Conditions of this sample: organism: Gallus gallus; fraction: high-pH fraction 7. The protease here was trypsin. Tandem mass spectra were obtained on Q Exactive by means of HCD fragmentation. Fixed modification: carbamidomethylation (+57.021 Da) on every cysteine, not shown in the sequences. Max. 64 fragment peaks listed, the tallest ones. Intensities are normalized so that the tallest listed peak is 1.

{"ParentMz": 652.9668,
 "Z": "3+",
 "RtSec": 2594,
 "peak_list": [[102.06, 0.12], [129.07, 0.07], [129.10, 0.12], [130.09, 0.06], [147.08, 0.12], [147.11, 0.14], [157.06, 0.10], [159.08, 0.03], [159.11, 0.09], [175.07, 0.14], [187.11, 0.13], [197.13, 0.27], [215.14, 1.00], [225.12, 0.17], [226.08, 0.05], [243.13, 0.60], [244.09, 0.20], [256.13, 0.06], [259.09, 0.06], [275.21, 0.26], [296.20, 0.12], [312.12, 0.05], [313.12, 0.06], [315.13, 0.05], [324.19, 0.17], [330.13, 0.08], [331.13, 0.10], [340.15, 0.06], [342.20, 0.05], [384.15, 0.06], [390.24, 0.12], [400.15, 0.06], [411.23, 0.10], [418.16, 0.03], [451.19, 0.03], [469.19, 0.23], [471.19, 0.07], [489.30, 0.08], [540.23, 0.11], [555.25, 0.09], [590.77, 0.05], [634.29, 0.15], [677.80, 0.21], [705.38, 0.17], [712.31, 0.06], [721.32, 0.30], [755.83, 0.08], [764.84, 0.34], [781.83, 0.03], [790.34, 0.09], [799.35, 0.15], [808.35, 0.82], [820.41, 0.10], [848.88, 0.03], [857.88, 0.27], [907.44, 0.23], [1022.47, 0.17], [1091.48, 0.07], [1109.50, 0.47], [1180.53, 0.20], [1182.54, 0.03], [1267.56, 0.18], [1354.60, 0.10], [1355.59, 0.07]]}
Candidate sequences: {"ELVSSSSSASDSDSEVDKK": "99%"}
PTMs: none; Molecular formula: C77H129N21O38; Monoisotopic mass: 1955.8807 Da; Error: -1.1 ppm; Intensity explained: 78%; Bond coverage: 16 of 18; Species: Gallus gallus
Labelled peaks: 215.14 a2, 808.35 y16++, 243.13 b2, 1109.50 y10, 764.84 y15++, 721.32 y14++, 857.88 y17++, 275.21 y2, 907.44 y8, 677.80 y13++, 1180.53 y11, 1267.56 y12, 1022.47 y9, 324.19 b3-H2O, 705.38 y6, 225.12 b2-H2O, 634.29 y12++, 799.35 y16-H2O++, 147.11 y1, 175.07 int(SS), 187.11 y3-NH3++, 390.24 y3, 129.10 y1-H2O, 147.08 int(SS-CO), 102.06 a1, 157.06 int(SS-H2O), 820.41 y7, 411.23 b4-H2O, 1354.60 y13, 555.25 y10++, 755.83 y15-H2O++, 489.30 y4, 130.09 y1-NH3, 712.31 y14-H2O++, 342.20 b3, 590.77 y11++, 159.08 int(SA), 848.88 y17-H2O++